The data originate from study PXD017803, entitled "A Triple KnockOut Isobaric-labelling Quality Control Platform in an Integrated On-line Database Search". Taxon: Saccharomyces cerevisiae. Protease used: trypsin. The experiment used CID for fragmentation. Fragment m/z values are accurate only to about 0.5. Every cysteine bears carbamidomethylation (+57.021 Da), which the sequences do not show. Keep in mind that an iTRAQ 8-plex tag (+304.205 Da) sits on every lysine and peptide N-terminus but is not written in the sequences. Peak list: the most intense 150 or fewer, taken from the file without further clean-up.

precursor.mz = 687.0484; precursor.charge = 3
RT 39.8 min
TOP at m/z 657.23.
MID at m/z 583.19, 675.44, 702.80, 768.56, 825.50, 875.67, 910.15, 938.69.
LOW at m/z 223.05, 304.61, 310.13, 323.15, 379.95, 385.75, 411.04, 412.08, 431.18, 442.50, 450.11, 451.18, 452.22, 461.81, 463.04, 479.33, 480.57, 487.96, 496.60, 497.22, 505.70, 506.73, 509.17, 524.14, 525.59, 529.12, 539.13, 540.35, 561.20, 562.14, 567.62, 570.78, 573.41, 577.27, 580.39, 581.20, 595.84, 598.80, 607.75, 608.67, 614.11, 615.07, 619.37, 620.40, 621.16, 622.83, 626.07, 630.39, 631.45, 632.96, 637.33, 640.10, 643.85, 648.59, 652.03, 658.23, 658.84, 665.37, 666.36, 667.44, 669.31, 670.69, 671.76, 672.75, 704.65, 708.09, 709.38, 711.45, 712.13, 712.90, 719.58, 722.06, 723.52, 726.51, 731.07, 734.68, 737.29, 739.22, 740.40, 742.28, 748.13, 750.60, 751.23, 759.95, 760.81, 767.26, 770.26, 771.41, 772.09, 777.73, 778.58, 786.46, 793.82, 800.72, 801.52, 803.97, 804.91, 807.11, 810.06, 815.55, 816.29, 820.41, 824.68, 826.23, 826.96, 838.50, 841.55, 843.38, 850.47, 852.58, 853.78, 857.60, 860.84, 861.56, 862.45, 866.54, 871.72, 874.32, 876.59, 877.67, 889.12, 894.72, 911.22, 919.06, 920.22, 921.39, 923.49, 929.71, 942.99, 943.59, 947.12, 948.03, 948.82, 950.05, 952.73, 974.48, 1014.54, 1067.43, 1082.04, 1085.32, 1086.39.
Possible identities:
1. DLTNLLFETALLTSGF - fairly high
Formula: C88[13C]7H151N20[15N]O29
Theoretical neutral mass: 2058.1192 Da
Error: +2.0 ppm
Matched intensity: 24%
Bonds covered: 6 of 15
Protein: ATP-dependent molecular chaperone HSC82 (HSC82, P15108)
Location: 637-652
Species: Saccharomyces cerevisiae
Measured neutral mass: 2058.123 Da
Peptide ends: one end was not made by the enzyme
Order taken from the database: D1-L6, F7-A10, G15-F16
Peak assignments:
y2 223.05
y3 310.13
y4 411.04
y4+i 412.08
b6^2 487.96
y5 524.14
y6 637.33
b10-18^2 702.80
b11^2 768.56
b12^2 824.68
b13^2 875.67
b14-18^2 910.15
b15-18^2 or y9 938.69
b6 974.48